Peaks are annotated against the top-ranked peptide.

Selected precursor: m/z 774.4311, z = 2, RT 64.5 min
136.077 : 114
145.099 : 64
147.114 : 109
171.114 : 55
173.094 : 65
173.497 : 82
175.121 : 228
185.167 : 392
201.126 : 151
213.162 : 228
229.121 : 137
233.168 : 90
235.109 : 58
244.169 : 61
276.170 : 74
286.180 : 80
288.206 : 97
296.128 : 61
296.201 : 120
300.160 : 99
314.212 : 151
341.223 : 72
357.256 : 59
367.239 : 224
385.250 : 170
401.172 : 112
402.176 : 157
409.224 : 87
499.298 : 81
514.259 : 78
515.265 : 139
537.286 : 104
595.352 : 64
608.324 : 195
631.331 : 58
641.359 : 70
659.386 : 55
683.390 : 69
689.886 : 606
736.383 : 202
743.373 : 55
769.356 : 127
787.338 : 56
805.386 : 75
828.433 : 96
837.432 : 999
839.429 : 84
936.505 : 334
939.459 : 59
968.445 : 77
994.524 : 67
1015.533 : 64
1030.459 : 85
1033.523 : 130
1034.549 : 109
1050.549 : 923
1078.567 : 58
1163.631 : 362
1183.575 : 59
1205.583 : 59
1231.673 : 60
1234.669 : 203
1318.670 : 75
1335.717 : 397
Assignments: 175.121: y(1) +R; 409.224: y(3) +YA; 537.286: y(4) +Q; 608.324: y(5) +A; 736.383: y(6) +Q; 837.432: y(7) +T; 936.505: y(8) +V; 1050.549: y(9) +N; 1163.631: y(10) +L; 1234.669: y(11) +A; 1335.717: y(12) +T; 213.162: b(2) +VI; 314.212: b(3) +T; 385.250: b(4) +A; 1033.523: y(9)-NH3; 296.201: b(3)-H2O; 367.239: b(4)-H2O; 595.352: b(6)-NH3; 185.167: a(2); 357.256: a(4); 145.099: TA-CO internal; 173.094: TA internal; 201.126: VT internal; 235.109: YA internal; 286.180: ITA internal; 136.077: Imm-Y
Call: VITALNVTQAQYAR
Confidence: very strong, 99%
Competing matches: -
Modified residues: none | Monoisotopic mass: 1546.8467 Da | Precursor error: +0.6 ppm | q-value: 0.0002 | Observed mass: 1546.848 Da | Residues whose order the peaks leave open: V1-I2, Y12-A13

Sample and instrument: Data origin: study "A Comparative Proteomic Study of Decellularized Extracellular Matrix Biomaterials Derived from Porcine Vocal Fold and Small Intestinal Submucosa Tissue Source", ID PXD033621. Taxon: Sus scrofa. Conditions of this sample: material: small intestinal submucosa; treatment: decellularized (commercial). The peptides result from digestion with trypsin. The data come from Orbitrap Fusion.